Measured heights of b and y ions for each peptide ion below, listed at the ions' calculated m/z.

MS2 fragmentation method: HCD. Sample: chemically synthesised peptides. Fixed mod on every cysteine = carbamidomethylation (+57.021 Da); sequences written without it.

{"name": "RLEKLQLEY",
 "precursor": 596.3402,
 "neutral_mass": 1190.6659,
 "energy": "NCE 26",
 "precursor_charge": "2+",
 "peak_mz": [182.081,270.192,311.124,384.740,399.235,424.208,441.282,505.803,527.330,552.266,640.414,665.350,768.473,793.445,881.557,1010.599],
 "ab": [5,2,5,7,11,7,32,100,8,4,14,1,31,2,19,5],
 "ann": ["y(1)","b(2)","y(2)","b(6)²⁺","b(3)","y(3)","b(7)²⁺","b(8)²⁺","b(4)","y(4)","b(5)","y(5)","b(6)","y(6)","b(7)","b(8)"]}

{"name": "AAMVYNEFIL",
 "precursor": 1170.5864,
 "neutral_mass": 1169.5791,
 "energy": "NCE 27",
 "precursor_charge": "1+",
 "peak_mz": [274.122,373.190,392.254,536.254,650.297,779.339,926.408,1039.492],
 "ab": [63,62,6,28,26,100,61,31],
 "ann": ["b(3)","b(4)","y(3)","b(5)","b(6)","b(7)","b(8)","b(9)"]}

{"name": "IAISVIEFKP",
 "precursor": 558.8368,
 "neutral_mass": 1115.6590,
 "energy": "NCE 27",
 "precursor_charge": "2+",
 "peak_mz": [116.071,185.128,244.166,298.213,366.718,385.245,391.234,466.776,484.313,501.305,520.277,597.397,633.361,726.440,732.429,819.461,873.508,932.545,1001.603,1003.582],
 "ab": [52,100,24,17,2,11,12,11,16,1,18,5,45,8,27,98,8,83,5,40],
 "ann": ["y(1)","b(2)","y(2)","b(3)","y(6)²⁺","b(4)","y(3)","y(8)²⁺","b(5)","b(9)²⁺","y(4)","b(6)","y(5)","b(7)","y(6)","y(7)","b(8)","y(8)","b(9)","y(9)"]}

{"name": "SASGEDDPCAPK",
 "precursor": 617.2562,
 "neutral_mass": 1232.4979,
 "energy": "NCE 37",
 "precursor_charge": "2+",
 "peak_mz": [147.113,159.076,244.166,246.108,303.130,315.203,344.160,432.173,475.233,494.706,547.199,572.286,662.226,687.313,802.340,931.383,988.404,1075.436],
 "ab": [7,48,47,8,1,20,1,1,7,1,1,100,1,12,20,6,13,12],
 "ann": ["y(1)","b(2)","y(2)","b(3)","b(4)","y(3)","y(6)²⁺","b(5)","y(4)","y(9)²⁺","b(6)","y(5)","b(7)","y(6)","y(7)","y(8)","y(9)","y(10)"]}

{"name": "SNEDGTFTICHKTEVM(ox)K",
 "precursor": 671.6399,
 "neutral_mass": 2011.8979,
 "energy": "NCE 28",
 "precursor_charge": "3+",
 "peak_mz": [147.113,202.082,294.148,331.125,393.217,444.734,446.152,503.173,522.259,524.749,581.291,623.307,631.815,705.349,751.402,755.873,784.384,841.897,906.419,933.904,963.440,1048.491,1161.575,1262.623],
 "ab": [6,92,11,22,7,2,8,1,5,15,12,13,38,58,5,22,100,97,99,2,2,10,4,2],
 "ann": ["y(1)","b(2)","y(2)","b(3)","y(3)","y(7)²⁺","b(4)","b(5)","y(4)","y(8)²⁺","y(9)²⁺","y(5)","y(10)²⁺","y(11)²⁺","y(6)","y(12)²⁺","y(13)²⁺","y(14)²⁺","y(15)²⁺","b(16)²⁺","y(16)²⁺","y(8)","y(9)","y(10)"]}